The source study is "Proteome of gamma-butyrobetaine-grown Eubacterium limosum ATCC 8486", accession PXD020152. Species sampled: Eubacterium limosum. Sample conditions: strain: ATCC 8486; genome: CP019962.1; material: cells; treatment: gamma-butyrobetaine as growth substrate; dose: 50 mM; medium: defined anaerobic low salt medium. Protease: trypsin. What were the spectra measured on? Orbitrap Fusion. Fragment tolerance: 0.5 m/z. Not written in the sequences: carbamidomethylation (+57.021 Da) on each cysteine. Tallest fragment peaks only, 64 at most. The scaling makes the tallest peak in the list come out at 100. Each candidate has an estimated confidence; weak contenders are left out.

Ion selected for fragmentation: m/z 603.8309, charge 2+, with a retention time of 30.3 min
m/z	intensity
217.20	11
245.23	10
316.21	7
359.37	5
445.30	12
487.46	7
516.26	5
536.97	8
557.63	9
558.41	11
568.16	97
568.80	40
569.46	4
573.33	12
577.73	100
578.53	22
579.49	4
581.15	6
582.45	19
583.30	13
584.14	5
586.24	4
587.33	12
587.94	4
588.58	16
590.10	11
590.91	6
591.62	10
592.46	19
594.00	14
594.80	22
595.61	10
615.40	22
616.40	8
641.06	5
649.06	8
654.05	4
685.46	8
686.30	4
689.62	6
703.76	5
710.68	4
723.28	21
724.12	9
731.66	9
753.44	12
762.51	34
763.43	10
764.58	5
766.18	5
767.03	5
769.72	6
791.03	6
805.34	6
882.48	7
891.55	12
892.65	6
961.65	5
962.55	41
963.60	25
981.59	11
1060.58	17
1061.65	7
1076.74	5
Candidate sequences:
#1 MLAEFGAQIVK: 99%
Mods: none; Calculated mass: 1205.6478 Da; Intensity explained: 33%; Cleavages seen: 9 of 10; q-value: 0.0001; Order taken from the database: M1-L2
Peak labels:
- y9, 962.55
- y7, 762.51
- y9 13C, 963.60
- y6, 615.40
- p-H2O^2, 594.80
- b5, 592.46
- b10, 1060.58
- y8, 891.55
- b4, 445.30
- y5, 558.41
- a2, 217.20
- b2, 245.23
- y7 13C, 763.43
- y6 13C, 616.40
- y4, 487.46
- b3, 316.21
- b10 13C, 1061.65
- y8 13C, 892.65
- b9, 961.65
- y3, 359.37